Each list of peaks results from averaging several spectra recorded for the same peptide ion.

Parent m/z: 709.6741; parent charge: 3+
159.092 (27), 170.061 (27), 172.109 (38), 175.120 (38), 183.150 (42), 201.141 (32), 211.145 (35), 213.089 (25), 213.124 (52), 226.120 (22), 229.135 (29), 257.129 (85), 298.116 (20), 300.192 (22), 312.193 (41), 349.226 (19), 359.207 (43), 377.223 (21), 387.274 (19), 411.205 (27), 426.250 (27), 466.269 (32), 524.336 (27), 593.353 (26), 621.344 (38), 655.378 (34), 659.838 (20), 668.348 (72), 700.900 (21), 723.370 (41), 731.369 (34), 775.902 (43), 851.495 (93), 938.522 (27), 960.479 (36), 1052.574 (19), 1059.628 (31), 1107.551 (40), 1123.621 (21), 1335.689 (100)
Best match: GAY(+31.99)PGWQPDANSPVMHLVR (confident)
PTMs: dioxidation on Y3 | Calculated monoisotopic mass: 2126.0004 Da | Species: Escherichia coli | Stretches of unproven order: G1-Q7, P8-D9, P13-V14, L17-V18
Labelled peaks: {"y1": 175.120, "y3": 387.274, "y4": 524.336, "y5": 655.378, "y7": 851.495, "y7(2+)": 426.250, "y8": 938.522, "y9": 1052.574, "y10": 1123.621, "y12": 1335.689, "y12(2+)": 668.348, "y12-17(2+)": 659.838, "y13-18(2+)": 723.370, "imm. W": 159.092}

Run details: The sample was sourced from Escherichia coli. Precursors were fragmented using HCD.